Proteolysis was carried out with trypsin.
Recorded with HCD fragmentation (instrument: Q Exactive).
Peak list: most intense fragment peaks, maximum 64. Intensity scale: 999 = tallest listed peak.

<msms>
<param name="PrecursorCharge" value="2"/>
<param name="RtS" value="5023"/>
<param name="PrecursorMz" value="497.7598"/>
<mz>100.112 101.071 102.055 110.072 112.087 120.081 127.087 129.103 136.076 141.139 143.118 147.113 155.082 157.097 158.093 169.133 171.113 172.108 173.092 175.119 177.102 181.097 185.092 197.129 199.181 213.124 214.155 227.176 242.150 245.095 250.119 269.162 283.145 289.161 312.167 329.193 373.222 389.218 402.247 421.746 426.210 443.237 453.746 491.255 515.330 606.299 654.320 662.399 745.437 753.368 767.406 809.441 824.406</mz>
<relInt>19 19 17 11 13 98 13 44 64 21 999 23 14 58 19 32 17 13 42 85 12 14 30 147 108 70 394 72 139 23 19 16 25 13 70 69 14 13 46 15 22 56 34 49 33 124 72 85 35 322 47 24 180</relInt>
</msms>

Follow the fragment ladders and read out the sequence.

In neutral form, the 2+ precursor at m/z 497.7598 has a mass of 993.505 Da.

y ions in order from the C-terminus, measured from water plus a proton (19.018):
y1 175.119: +156.101 = R
y3 329.193: +154.074 = possibly G + P
y4 443.237: +114.044 = N
y5 606.299: +163.062 = Y
y6 753.368: +147.069 = F
y7 824.406: +71.038 = A
Between the last y ion and the whole peptide (MH+): 170.11 = L/I with the terminal +57.02

We read the b series from the N-terminus, starting from a proton (1.007):
b1 171.113: +170.106 = L/I with the terminal +57.02
b2 242.150: +71.037 = A
b3 389.218: +147.068 = F

From these steps alone: (cam)-LAFYN[154.074]R. I and L are not distinguished.

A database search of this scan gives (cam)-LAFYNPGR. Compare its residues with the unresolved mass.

PG accounts for the 154.074 gap (calc. 154.074).
Total: 993.503 Da calculated, 993.505 Da from the precursor.

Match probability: 0.85
Ions assigned: y1 at 175.119; y3 at 329.193; y4 at 443.237; y5 at 606.299; y6 at 753.368; y7 at 824.406; b1 at 171.113; b2 at 242.150; b3 at 389.218; y1-NH3 at 158.093; y3-NH3 at 312.167; y4-NH3 at 426.210; a1 at 143.118; a2 at 214.155; int PG-CO at 127.087; int PG at 155.082; imm. R-NH3 at 112.087; imm. F at 120.081; imm. Y at 136.076